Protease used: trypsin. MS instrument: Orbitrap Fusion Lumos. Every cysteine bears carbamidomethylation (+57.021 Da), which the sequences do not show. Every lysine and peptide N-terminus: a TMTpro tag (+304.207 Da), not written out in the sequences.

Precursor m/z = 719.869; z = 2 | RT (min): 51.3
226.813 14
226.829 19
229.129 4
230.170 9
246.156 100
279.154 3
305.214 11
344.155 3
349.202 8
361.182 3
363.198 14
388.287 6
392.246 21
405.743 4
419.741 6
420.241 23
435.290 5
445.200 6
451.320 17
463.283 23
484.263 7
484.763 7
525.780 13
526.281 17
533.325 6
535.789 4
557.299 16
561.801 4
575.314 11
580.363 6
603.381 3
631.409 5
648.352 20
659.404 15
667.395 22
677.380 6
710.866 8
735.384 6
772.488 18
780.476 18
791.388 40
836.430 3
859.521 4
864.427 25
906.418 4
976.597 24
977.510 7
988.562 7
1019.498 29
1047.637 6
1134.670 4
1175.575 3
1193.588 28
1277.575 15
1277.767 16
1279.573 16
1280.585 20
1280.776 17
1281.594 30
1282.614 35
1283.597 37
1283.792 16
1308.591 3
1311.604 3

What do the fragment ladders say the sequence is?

The precursor's neutral mass is 1437.723 Da, given m/z 719.869 and charge 2+.

Reading the y ions from the C-terminus, with water plus a proton (19.018) as the start:
y2 246.156: +227.138 = a gap that could be A + R, or L/I + N, or Q + V
y3 361.182: +115.026 = D
y5 575.314: +214.132 = a gap that could be L/I + T
y7 791.388: +216.074 = a gap that could be D + T, or E + S
y8 906.418: +115.030 = D
y9 1019.498: +113.080 = L/I
Whole peptide (MH+) minus the last y ion: 419.23 = D with the terminal +304.21

b ladder, starting at 1.007 for a proton, read from the N-terminus:
b1 420.241: +419.234 = D with the terminal +304.21
b2 533.325: +113.084 = L/I
b3 648.352: +115.027 = D
b4 735.384: +87.032 = S
b5 864.427: +129.043 = E
b6 977.510: +113.083 = L/I
b8 1193.588: +216.078 = a gap that could be D + T, or E + S
Delta mass, final b ion to full peptide (MH+ minus water): 227.13 = a gap that could be A + R, or L/I + N, or Q + V

Between the cleavages of b 977.510 and y 361.182, by the precursor mass: 101.05 = T

So far the sequence reads DLDSELTD<gap 227.138>, with masses in place of the unread parts. Leu and Ile weigh the same, so both are written L.

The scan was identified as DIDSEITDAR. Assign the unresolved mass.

227.138 Da is AR, whose residues add up to 227.138.
Calculated mass 1437.727 Da; observed 1437.723 Da.

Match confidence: very strong, 99%
Interpreted peaks:
246.156	y2
791.388	y7
1019.498	y9
1193.588	b8
864.427	b5
420.241	b1
392.246	a1
648.352	b3
557.299	y5-H2O
575.314	y5
305.214	intact tag
710.866	p-H2O^2
977.510	b6
445.200	y4-NH3
735.384	b4
533.325	b2
229.129	y2-NH3
906.418	y8
344.155	y3-NH3
1175.575	b8-H2O
836.430	a5
361.182	y3
279.154	y5-H2O^2
Further peaks fit a co-eluting peptide: SAPVISEK, charge 2, m/z 719.94; its peaks: y1 451.320, b2 463.283, y2 580.363, b4 659.404, y3 667.395, b5 772.488, y4 780.476, b6 859.521, y6 976.597, b7 988.562, y7 1047.637